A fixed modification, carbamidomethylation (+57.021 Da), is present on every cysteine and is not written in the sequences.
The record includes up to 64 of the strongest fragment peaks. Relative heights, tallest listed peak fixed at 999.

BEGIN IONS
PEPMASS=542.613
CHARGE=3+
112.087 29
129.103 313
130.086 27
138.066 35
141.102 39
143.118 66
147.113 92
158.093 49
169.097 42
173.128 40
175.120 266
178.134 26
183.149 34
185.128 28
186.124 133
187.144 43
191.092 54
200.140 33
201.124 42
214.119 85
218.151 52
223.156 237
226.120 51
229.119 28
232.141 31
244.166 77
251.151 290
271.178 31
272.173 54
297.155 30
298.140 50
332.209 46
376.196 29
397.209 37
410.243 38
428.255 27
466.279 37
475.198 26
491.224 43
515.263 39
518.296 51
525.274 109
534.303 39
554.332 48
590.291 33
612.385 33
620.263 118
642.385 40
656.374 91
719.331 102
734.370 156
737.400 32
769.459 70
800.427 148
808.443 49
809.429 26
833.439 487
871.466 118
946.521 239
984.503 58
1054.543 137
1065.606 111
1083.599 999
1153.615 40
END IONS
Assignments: 175.120: y_1; 376.196: y_3; 491.224: y_4; 620.263: y_5; 719.331: y_6; 185.128: b_2; 737.400: b_8; 808.443: b_9; 158.093: y_1-NH3; 112.087: immonium R-NH3
Peptide call: LAAGHTSVAVVEDNSR
Conf.: 0.90
Formula: C67H112N22O25
Matched intensity: 12%
Taxon: Streptomyces rimosus

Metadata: Material from Streptomyces rimosus subsp. rimosus was analysed. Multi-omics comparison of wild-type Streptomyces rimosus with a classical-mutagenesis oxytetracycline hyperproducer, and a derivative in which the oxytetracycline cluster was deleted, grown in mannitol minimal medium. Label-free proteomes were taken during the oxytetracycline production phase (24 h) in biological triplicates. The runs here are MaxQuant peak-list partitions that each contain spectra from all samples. Sample details: material: cells. The enzyme used for digestion was trypsin. Acquisition instrument: Q Exactive HF. Peaks come from MaxQuant's processed lists, in which most multiply charged fragments are given as 1+.